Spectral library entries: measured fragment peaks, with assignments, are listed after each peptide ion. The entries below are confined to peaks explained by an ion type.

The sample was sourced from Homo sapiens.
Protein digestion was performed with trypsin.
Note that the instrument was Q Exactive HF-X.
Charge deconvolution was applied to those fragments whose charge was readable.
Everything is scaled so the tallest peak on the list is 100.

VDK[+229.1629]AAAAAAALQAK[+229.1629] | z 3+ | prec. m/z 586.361
214.119	12	internal-AAA
230.171	100	tag ion
285.155	7	internal-AAAA
376.277	34	y1
447.314	26	y2
544.330	6	internal-DK[+229.1629]A
558.348	10	y3-NH3
575.373	16	y3
615.368	6	internal-DK[+229.1629]AA
643.398	5	b4
688.457	7	y4
856.510	7	b7
Match confidence: 99%

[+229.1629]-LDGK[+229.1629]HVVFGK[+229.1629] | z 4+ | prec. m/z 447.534
110.071	39	immonium H
120.081	8	immonium F
230.171	21	tag ion
343.255	3	b1
376.277	9	y1
415.288	2	y2-H2O
433.298	30	y2
458.282	10	b2
515.303	1	b3
580.367	43	y3
679.436	14	y4
844.567	29	a4
872.562	100	b4
1009.621	97	b5
1080.695	10	a6
1108.691	6	b6
Match confidence: 99%

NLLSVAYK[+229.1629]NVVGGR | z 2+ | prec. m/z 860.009
136.076	9	immonium Y
158.093	6	y1-NH3
175.119	19	y1
183.113	12	internal-LS-H2O
200.140	100	a2
201.124	7	internal-LS
228.135	63	b2
230.171	72	tag ion
289.163	13	y3
341.219	25	b3
388.231	10	y4
410.241	12	b4-H2O
428.252	8	b4
487.300	6	y5
1121.667	14	y8
1175.677	9	y9-NH3
1192.704	43	y9
1291.772	8	y10
1361.783	9	y11-NH3
Match confidence: 99%

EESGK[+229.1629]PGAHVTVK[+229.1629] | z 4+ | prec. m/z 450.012
102.055	9	a1
110.072	100	immonium H
230.171	98	tag ion
266.126	8	internal-GAH
363.178	26	internal-PGAH
376.277	62	y1
462.247	9	internal-PGAHV
475.346	33	y2
493.262	9	b8^2
576.394	76	y3
675.462	16	y4
760.408	11	b5
1037.637	13	y8
1094.582	47	a9
1122.577	39	b9
Match confidence: 99%

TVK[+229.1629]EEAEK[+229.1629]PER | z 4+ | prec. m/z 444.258
102.055	19	immonium E
112.087	5	immonium R-NH3
173.129	100	a2
175.120	31	y1
201.124	11	b2
230.171	92	tag ion
384.189	9	y3-NH3
401.216	11	y3
479.781	16	y6^2
558.383	8	b3
616.349	6	internal-K[+229.1629]EE
758.475	21	y4
887.516	6	precursor^2
1087.598	21	y7
1198.630	8	y8-H2O
1216.641	20	y8
Match confidence: 99%